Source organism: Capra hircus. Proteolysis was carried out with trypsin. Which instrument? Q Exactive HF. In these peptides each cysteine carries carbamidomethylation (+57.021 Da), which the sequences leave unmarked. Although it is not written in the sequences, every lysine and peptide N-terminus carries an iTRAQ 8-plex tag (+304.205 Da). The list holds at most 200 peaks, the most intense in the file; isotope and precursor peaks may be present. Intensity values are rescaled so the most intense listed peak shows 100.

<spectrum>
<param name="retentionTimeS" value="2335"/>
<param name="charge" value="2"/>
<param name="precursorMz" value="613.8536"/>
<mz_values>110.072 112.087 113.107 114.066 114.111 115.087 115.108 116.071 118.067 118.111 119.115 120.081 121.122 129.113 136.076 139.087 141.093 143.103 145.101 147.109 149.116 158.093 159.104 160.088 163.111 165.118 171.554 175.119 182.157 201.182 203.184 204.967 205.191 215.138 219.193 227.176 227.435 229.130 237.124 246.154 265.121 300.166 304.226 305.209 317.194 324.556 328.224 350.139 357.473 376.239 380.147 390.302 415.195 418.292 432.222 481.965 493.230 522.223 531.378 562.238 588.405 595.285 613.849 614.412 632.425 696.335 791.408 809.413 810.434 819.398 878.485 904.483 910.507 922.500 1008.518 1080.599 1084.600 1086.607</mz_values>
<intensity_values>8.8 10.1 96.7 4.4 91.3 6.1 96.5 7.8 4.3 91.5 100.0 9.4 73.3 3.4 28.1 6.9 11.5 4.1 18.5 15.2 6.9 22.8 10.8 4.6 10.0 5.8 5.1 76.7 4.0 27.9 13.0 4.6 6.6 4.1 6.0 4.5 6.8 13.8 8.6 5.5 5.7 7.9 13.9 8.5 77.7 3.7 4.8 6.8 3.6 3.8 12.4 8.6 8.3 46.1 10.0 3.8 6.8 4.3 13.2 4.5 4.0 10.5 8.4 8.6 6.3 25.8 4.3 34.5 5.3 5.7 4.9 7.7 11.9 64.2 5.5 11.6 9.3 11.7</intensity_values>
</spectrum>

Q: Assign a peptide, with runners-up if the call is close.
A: LLTYN(+0.98)AAR (confidence 99%)

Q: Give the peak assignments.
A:
- 112.09: imm(R-NH3)
- 113.11: reporter
- 114.11: reporter
- 115.11: reporter
- 118.11: reporter
- 119.12: reporter
- 121.12: reporter
- 129.11: imm(R)
- 136.08: imm(Y)
- 158.09: y1-NH3
- 175.12: y1
- 215.14: int. LT
- 229.13: y2-NH3
- 246.15: y2
- 300.17: y3-NH3
- 305.21: intact tag
- 317.19: y3
- 380.15: int. TYN(+0.98)
- 390.30: a1
- 415.20: y4-NH3
- 418.29: b1
- 432.22: y4
- 493.23: int. LTYN(+0.98)
- 531.38: b2
- 595.29: y5
- 632.43: b3
- 696.34: y6
- 791.41: y7-H2O
- 809.41: y7
- 910.51: b5

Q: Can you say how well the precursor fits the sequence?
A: The expected m/z is 613.8559, making the error -3.8 ppm.

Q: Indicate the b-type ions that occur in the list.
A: b1, b2, b3 and b5.

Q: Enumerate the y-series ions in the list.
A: y1, y2, y3, y4, y5, y6 and y7.

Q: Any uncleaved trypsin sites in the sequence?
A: Count: 0.